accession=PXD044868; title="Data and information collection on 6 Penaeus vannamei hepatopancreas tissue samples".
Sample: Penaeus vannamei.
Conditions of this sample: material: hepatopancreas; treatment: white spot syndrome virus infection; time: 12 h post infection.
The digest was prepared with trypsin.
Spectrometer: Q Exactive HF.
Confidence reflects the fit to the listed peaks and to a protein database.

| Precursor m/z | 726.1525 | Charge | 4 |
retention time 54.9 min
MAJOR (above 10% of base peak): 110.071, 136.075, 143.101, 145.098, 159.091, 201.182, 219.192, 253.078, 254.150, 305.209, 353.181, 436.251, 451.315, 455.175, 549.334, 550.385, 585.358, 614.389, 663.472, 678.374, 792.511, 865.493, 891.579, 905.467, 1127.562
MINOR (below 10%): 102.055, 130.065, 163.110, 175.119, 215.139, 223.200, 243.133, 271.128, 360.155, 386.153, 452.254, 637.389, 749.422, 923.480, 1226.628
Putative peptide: (itraq8)-MIEASSFGVLDANSANVVELVK(itraq8)
Conf.: 99%
Alternative assignments: none
Mods: an iTRAQ 8-plex tag on the N-terminus and an iTRAQ 8-plex tag on K22 | Monoisotopic mass: 2900.5779 Da | Explained intensity: 48% | Cleavages seen: 12 of 21 | Neutral mass: 2900.581 Da | Stretches of unproven order: F7-G8, L10-V17
Fragment matches: 451.315 is y1; 1127.562 is b8; 550.385 is y2; 305.209 is whole tag; 792.511 is y4; 678.374 is b3; 891.579 is y5; 436.251 is b1; 905.467 is b6-H2O; 663.472 is y3; 549.334 is b2; 102.055 is E immonium; 923.480 is b6; 749.422 is b4; 1226.628 is b9; 243.133 is int(IE); 215.139 is int(IE-CO)